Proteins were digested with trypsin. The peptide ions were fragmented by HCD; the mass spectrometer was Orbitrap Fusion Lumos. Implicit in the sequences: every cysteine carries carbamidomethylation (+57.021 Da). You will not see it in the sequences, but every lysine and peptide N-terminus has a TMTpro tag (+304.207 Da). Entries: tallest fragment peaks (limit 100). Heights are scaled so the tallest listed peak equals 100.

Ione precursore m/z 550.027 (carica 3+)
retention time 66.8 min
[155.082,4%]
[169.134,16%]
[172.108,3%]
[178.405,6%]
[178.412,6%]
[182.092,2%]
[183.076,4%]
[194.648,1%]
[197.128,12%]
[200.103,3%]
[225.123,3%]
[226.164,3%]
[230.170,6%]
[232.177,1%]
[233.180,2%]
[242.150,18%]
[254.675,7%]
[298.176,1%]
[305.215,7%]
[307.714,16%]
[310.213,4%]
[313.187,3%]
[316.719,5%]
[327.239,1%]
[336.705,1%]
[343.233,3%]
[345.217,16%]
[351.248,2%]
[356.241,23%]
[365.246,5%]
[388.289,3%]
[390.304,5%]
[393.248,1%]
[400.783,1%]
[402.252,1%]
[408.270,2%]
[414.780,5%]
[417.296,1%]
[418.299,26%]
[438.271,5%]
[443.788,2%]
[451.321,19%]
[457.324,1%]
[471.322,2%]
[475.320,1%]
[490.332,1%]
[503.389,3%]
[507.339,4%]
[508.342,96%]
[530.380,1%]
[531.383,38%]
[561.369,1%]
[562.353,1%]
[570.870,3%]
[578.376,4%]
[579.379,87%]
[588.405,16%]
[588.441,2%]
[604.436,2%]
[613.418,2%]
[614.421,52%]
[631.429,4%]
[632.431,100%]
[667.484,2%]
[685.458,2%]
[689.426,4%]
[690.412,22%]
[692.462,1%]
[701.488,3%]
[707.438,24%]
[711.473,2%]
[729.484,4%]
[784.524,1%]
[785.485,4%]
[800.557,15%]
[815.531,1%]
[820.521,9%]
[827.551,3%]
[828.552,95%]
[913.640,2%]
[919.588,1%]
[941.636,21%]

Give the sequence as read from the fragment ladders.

The precursor ion (m/z 550.027, charge 3+) has a neutral mass of 1647.059 Da.

y-ion ladder, read starting at the C-terminus, from H2O plus a proton (19.018):
y1 451.321: +432.303 = K(+304.21)
y2 508.342: +57.021 = G
y3 579.379: +71.037 = A
y4 707.438: +128.059 = Q
y5 820.521: +113.083 = L/I
y6 919.588: +99.067 = V
The last y ion falls 728.48 short of MH+, which corresponds to an unassigned stretch

The b ladder begins at 1.007 (a proton) and is read from the N-terminus:
b1 418.299: +417.292 = L/I with the terminal +304.21
b2 531.383: +113.084 = L/I
b3 632.431: +101.048 = T
b4 729.484: +97.053 = P
b5 828.552: +99.068 = V
b6 941.636: +113.084 = L/I

Result: LITPVLQAGK, 1647.058 Da (calculated). The ladders do not distinguish L from I.

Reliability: very high
Interpreted peaks:
- b3+, 632.431
- y2+, 508.342
- b5+, 828.552
- y3+, 579.379
- b3-H2O+, 614.421
- b2+, 531.383
- b1+, 418.299
- y4+, 707.438
- y4-NH3+, 690.412
- b6+, 941.636
- y1+, 451.321
- internal LQ, 242.150
- internal PV-CO, 169.134
- a5+, 800.557
- internal PV, 197.128
- y5+, 820.521
- y2++, 254.675
- intact tag, 305.215
- a1+, 390.304
- internal PVLQ, 438.271
- internal PVL, 310.213
- y4-H2O+, 689.426
- b4+, 729.484
- internal QA-CO, 172.108
- y1++, 226.164
- a4+, 701.488
- a2+, 503.389
- internal LQA, 313.187
- internal QA, 200.103
- a3+, 604.436
- b4-H2O+, 711.473
- a6+, 913.640
- y3-NH3+, 562.353
- internal TPV, 298.176
- y6+, 919.588
- y2-H2O+, 490.332
- y5-NH3++, 402.252
- y3-H2O+, 561.369